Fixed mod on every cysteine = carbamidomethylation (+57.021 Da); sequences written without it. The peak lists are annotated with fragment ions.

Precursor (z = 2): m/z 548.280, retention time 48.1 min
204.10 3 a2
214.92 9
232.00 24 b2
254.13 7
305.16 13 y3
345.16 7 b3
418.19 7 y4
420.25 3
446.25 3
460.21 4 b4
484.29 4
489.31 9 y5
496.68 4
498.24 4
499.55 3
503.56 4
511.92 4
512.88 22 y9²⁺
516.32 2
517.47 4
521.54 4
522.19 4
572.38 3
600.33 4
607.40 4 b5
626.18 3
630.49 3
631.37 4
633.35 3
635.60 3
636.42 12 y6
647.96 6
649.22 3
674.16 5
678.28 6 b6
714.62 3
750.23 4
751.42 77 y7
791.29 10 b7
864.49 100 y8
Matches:
- ACIDFAISAK, probability 99%
Formula: C48H78N12O15S
Bond coverage: 7 of 9
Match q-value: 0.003
Precursor neutral mass: 1094.545 Da
Residues the ladder does not order: S8-K10

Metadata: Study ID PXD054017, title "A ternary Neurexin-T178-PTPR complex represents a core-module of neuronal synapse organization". Organisms in this study: Mus musculus and Rattus norvegicus. Sample details: material: brain membrane fraction; treatment: affinity purification with anti-CAC1E; method: Orbitrap Elite, CID top10. The protease here was trypsin. The peptide ions were fragmented by CID. Low-resolution MS/MS; allow 0.5 m/z on fragment masses.